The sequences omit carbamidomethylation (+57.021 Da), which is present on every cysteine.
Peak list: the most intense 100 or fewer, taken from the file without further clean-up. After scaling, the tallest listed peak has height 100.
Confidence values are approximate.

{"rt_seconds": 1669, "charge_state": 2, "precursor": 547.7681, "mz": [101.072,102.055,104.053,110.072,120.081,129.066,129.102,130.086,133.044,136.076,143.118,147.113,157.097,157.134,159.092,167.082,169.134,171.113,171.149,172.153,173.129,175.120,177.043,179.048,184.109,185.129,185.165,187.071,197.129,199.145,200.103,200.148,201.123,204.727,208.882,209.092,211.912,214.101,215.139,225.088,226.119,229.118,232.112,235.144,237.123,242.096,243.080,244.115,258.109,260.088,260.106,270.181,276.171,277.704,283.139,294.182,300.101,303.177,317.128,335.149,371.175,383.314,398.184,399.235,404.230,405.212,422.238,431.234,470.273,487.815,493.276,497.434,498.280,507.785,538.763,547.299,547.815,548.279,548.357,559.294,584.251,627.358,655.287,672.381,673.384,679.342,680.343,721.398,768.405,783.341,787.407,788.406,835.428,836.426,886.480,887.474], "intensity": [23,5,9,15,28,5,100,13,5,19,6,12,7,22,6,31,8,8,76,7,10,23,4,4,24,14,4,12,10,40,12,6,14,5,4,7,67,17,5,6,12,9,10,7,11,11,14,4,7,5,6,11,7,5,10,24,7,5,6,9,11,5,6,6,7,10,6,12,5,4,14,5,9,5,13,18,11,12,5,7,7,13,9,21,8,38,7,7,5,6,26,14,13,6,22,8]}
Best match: QMGVGEAQFK (confident, 99%)
Precursor mass error: -0.9 ppm; Backbone bonds with an ion: 7 of 9; Order taken from the database: Q1-M2, G5-E6
Assigned peaks: y1 = 147.11, y2 = 294.18, y3 = 422.24, y4 = 493.28, y6 = 679.34, y8 = 835.43, b2 = 260.11, b3 = 317.13, y1-H2O = 129.10, y1-NH3 = 130.09, y2-H2O = 276.17, y3-H2O = 404.23, y3-NH3 = 405.21, b2-H2O = 242.10, b2-NH3 = 243.08, b3-NH3 = 300.10, b4-H2O = 398.18, b6-H2O = 584.25, b7-H2O = 655.29, b8-H2O = 783.34, a1 = 101.07, a2 = 232.11, p-H2O++ = 538.76, GEA internal = 258.11, imm. E = 102.06, imm. M = 104.05, imm. F = 120.08, y6 13C = 680.34, y8 13C = 836.43

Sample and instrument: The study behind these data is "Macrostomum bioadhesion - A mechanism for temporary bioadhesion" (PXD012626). Sample origin: Macrostomum lignano. Sample details: strain: DV1. Peptides were produced with trypsin as the protease. For these measurements the instrument was Q Exactive and fragmentation was done by HCD.